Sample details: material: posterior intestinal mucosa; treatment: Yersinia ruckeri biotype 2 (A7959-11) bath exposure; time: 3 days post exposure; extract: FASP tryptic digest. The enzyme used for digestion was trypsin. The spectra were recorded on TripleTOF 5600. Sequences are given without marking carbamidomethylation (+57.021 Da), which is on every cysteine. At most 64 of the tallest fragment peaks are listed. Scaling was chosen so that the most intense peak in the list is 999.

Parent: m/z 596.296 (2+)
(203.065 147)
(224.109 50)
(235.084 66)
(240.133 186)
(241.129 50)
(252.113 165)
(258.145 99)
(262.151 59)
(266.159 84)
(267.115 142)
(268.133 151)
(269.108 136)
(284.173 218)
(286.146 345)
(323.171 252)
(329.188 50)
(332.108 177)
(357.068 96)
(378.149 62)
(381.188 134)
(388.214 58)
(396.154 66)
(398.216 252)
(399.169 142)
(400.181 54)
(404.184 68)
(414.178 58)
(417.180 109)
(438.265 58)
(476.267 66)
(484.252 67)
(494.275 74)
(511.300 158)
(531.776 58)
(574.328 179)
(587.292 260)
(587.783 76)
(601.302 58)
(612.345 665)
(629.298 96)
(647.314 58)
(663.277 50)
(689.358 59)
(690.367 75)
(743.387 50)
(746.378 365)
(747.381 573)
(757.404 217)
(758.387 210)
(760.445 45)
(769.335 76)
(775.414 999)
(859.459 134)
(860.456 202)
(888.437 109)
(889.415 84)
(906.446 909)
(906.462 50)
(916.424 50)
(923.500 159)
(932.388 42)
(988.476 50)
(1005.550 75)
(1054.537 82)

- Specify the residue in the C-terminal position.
  K (lysine).

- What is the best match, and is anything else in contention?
  #1 EGVMYTINHK, probability 99%

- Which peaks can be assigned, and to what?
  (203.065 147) ?
(224.109 50) ?
(235.084 66) ?
(240.133 186) ?
(241.129 50) ?
(252.113 165) int NH
(258.145 99) a3
(262.151 59) ?
(266.159 84) ?
(267.115 142) ?
(268.133 151) b3-H2O
(269.108 136) ?
(284.173 218) y2
(286.146 345) ?
(323.171 252) ?
(329.188 50) ?
(332.108 177) ?
(357.068 96) ?
(378.149 62) ?
(381.188 134) y3-NH3
(388.214 58) y6²⁺
(396.154 66) ?
(398.216 252) y3
(399.169 142) b4-H2O
(400.181 54) ?
(404.184 68) ?
(414.178 58) ?
(417.180 109) b4
(438.265 58) ?
(476.267 66) ?
(484.252 67) ?
(494.275 74) y4-NH3
(511.300 158) y4
(531.776 58) y9²⁺
(574.328 179) ?
(587.292 260) prec-H2O²⁺
(587.783 76) prec-NH3²⁺
(601.302 58) ?
(612.345 665) y5
(629.298 96) ?
(647.314 58) ?
(663.277 50) b6-H2O
(689.358 59) ?
(690.367 75) ?
(743.387 50) ?
(746.378 365) ?
(747.381 573) ?
(757.404 217) y6-H2O
(758.387 210) y6-NH3
(760.445 45) ?
(769.335 76) ?
(775.414 999) y6
(859.459 134) ?
(860.456 202) ?
(888.437 109) y7-H2O
(889.415 84) y7-NH3
(906.446 909) y7
(906.462 50) ?
(916.424 50) ?
(923.500 159) ?
(932.388 42) ?
(988.476 50) ?
(1005.550 75) ?
(1054.537 82) ?

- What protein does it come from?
  Ependymin (GSONMT00048924001, A0A060XNH5), residues 77 to 86; the same sequence is also encoded elsewhere (other genes: 1).